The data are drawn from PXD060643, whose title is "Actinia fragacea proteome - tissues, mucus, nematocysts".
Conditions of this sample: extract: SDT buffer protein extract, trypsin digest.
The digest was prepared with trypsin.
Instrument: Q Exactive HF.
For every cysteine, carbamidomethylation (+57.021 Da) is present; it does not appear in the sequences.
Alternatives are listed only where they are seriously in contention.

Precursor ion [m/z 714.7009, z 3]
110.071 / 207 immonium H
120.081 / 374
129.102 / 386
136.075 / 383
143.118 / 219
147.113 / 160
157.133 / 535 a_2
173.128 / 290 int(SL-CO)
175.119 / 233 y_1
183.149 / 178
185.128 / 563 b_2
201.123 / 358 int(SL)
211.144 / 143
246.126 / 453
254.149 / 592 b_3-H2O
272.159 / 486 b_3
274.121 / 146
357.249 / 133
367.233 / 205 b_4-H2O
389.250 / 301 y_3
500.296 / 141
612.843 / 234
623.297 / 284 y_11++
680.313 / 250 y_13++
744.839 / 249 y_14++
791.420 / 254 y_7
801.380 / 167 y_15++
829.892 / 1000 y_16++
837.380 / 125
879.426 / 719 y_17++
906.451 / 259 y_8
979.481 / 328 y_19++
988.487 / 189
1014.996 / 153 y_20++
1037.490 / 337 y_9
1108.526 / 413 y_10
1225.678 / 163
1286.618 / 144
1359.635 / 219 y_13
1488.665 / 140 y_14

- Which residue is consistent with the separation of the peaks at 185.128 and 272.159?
  The match is serine (S): gap 87.031, residue mass 87.032.

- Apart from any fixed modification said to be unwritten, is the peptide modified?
  No.

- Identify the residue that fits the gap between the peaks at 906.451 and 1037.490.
  Measured gap 131.039 versus residue mass 131.040: a match to methionine (M).

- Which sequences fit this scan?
  IASLVGIEGGHAMDSSLDTLR
Probability: 0.99
Close rivals: none close

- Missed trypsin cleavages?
  None present.